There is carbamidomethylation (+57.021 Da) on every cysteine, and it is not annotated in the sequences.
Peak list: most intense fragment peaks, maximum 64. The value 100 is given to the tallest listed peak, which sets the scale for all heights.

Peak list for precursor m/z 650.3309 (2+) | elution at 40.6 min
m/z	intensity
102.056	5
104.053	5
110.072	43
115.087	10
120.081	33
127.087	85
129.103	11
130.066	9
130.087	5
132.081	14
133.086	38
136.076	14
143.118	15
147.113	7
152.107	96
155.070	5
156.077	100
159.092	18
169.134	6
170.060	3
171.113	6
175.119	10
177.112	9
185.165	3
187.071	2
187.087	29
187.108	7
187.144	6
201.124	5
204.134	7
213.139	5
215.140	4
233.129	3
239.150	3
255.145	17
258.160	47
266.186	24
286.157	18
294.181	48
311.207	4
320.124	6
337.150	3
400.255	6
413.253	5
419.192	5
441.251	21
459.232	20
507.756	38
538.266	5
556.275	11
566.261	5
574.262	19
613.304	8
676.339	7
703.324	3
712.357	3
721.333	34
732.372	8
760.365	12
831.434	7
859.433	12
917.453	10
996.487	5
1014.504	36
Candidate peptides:
1. VWPK(cr)FDGFVH: fairly high, 90%
Modifications: crotonylation on K4
Theoretical neutral mass: 1298.6448 Da
Precursor mass error: +1.9 ppm
Specificity: one end was not made by the enzyme
Stretches of unproven order: V1-W2, G7-F8
Fragment assignments: 156.077 (y1) | 294.181 (PK(cr) internal) | 258.160 (a2) | 110.072 (imm. H) | 507.756 (y8^2+) | 1014.504 (y8) | 721.333 (y6) | 120.081 (imm. F) | 266.186 (PK(cr)-CO internal) | 441.251 (PK(cr)F internal) | 459.232 (y4) | 574.262 (y5) | 286.157 (b2) | 159.092 (imm. W) | 255.145 (y2) | 760.365 (PK(cr)FDGF internal) | 556.275 (PK(cr)FD internal) | 917.453 (y7) | 320.124 (FDG internal) | 996.487 (y8-H2O) | 419.192 (DGFV internal) | 703.324 (y6-H2O)

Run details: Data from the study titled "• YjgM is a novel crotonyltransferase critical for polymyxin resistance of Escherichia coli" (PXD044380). The sample was prepared from Escherichia coli. Sample details: material: whole-cell protein; genotype: wild type; extract: crotonyl-lysine peptide enrichment. The digestion used trypsin. MS/MS on Q Exactive, fragmentation by HCD.